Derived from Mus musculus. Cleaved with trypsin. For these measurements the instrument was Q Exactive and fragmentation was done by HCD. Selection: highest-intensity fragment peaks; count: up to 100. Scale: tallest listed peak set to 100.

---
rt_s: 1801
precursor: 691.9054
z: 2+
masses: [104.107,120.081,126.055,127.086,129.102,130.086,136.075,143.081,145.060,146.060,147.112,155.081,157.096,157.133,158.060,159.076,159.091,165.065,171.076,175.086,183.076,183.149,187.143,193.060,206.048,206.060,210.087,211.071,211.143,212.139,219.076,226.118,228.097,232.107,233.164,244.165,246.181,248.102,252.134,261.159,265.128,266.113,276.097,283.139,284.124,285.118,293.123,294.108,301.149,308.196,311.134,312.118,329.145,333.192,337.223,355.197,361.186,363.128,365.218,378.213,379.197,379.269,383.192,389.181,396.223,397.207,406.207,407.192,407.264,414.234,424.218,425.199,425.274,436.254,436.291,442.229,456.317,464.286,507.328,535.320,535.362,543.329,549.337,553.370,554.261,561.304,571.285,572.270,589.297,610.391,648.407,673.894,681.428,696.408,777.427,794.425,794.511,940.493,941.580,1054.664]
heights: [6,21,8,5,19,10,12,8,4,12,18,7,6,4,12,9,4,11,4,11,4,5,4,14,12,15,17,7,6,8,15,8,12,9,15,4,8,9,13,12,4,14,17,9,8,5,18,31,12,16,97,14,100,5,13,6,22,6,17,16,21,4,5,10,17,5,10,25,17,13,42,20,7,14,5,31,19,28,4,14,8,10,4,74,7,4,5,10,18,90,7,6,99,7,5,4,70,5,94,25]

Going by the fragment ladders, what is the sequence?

Precursor at m/z 691.9054 and 2+, hence neutral mass 1381.796 Da.

y ions, from the C-terminus, starting at water plus a proton (19.018):
y1 147.112: +128.094 = K
y2 246.181: +99.069 = V
y4 456.317: +210.136 = a gap, perhaps L/I + P
y5 553.370: +97.053 = P
y6 610.391: +57.021 = G
y7 681.428: +71.037 = A
y8 794.511: +113.083 = L/I
y9 941.580: +147.069 = F
y10 1054.664: +113.084 = L/I
Spacing between the final y ion and MH+: 328.14 = a gap (residues unknown)

From a start of one proton (1.007), the b ions read from the N-terminal end:
b1 171.076: +170.069 = Q with the terminal +42.01
b2 228.097: +57.021 = G
b3 329.145: +101.048 = T
b4 442.229: +113.084 = L/I
b5 589.297: +147.068 = F

Putting the steps together: (ac)-QGTLFLAGP{210.136}VK. This is not a full sequence. Mass does not tell L from I, so L stands for either.

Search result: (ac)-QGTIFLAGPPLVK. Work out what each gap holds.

PL weighs 210.137, for the gap of 210.136.
Whole peptide: calculated 1381.797 Da, measured 1381.796.

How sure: highly likely
Marked peaks:
m/z 120.081: imm(F)
m/z 127.086: internal-GP-CO
m/z 129.102: y1-H2O
m/z 130.086: y1-NH3
m/z 143.081: a1
m/z 147.112: y1
m/z 155.081: internal-GP
m/z 159.076: internal-GT
m/z 171.076: b1
m/z 183.149: internal-PL-CO
m/z 210.087: b2-H2O
m/z 211.071: b2-NH3
m/z 211.143: internal-PL
m/z 226.118: internal-AGP
m/z 228.097: b2
m/z 233.164: internal-IF-CO
m/z 246.181: y2
m/z 252.134: internal-GPP
m/z 261.159: internal-IF
m/z 301.149: a3
m/z 308.196: internal-PPL
m/z 311.134: b3-H2O
m/z 312.118: b3-NH3
m/z 329.145: b3
m/z 365.218: internal-GPPL
m/z 407.264: internal-PPLV
m/z 414.234: a4
m/z 424.218: b4-H2O
m/z 425.199: b4-NH3
m/z 442.229: b4
m/z 456.317: y4
m/z 553.370: y5
m/z 561.304: a5
m/z 571.285: b5-H2O
m/z 572.270: b5-NH3
m/z 589.297: b5
m/z 610.391: y6
m/z 681.428: y7
m/z 794.511: y8
m/z 941.580: y9
m/z 1054.664: y10